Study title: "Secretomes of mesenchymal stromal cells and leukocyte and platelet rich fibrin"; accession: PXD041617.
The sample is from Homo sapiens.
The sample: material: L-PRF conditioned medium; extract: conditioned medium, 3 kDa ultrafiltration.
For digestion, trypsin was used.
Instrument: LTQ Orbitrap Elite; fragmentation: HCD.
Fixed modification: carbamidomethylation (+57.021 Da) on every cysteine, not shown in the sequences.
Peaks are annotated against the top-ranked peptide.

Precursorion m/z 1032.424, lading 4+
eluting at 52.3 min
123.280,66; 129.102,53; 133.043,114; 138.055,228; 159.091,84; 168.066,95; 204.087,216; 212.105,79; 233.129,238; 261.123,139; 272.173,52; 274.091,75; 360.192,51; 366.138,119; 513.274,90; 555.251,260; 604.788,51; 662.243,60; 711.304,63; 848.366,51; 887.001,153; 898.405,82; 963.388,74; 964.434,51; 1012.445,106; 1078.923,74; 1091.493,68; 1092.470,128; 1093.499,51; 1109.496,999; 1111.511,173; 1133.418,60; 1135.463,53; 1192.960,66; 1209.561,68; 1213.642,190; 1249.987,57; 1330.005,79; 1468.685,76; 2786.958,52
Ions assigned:
y8+ 898.405
y9+ +N 1012.445
y10+ +P 1109.496
y10++ 555.251
y11++ +V 604.788
y13+ +PY 1468.685
b6+ 662.243
b10+ 1133.418
b19++ 1078.923
b20++ +L 1135.463
b21++ +D 1192.960
b22++ +N 1249.987
b23++ +C 1330.005
y1-H2O+ 129.102
y10-H2O+ 1091.493
y10-NH3+ 1092.470
internal PN 212.105
internal PY-CO 233.129
internal PY 261.123
internal PYV 360.192
immonium C(cam) 133.043
Leading candidate: IGDTCDNNQDIDEDGHQNN(+0.98)LDNCPYVPNANQADHDK
Probability correct: 30%
Alternative assignments: IGDTCDNNQDIDEDGHQN(+0.98)NLDNCPYVPNANQADHDK, 25%; IGDTCDNNQDIDEDGHQ(+0.98)NNLDNCPYVPNANQADHDK, 15%; IGDTCDNNQDIDEDGHQNNLDN(+0.98)CPYVPNANQADHDK, 5%
The doubt is over which residue is modified.
Neutral mass: 4125.667 Da